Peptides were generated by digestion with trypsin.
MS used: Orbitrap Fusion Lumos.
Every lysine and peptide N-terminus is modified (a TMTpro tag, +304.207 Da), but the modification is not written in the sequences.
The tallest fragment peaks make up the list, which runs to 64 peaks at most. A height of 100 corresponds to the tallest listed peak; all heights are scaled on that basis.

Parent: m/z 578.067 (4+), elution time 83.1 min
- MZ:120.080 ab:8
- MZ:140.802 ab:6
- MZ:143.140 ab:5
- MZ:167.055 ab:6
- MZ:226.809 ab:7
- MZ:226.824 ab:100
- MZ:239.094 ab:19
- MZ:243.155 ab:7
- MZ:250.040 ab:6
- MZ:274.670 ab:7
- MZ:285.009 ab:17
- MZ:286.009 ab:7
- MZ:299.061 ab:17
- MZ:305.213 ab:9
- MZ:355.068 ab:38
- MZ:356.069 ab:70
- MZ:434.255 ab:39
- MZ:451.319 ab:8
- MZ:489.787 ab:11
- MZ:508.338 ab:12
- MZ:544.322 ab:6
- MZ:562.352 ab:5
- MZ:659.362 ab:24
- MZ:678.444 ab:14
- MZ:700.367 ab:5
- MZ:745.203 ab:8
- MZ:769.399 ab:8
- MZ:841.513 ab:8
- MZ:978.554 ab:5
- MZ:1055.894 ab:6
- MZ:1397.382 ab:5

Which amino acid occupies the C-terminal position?
Glycine, written G.

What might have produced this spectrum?
EPQLDAMLEHYGIKG
Confidence in the match: confident, 99%

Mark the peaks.
305.213 -> tag ion, 434.255 -> b1, 489.787 -> y6^2, 508.338 -> y2, 659.362 -> b3, 678.444 -> y4, 769.399 -> y11^2, 841.513 -> y5, 978.554 -> y6

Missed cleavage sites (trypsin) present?
The sequence shows 1: after K14.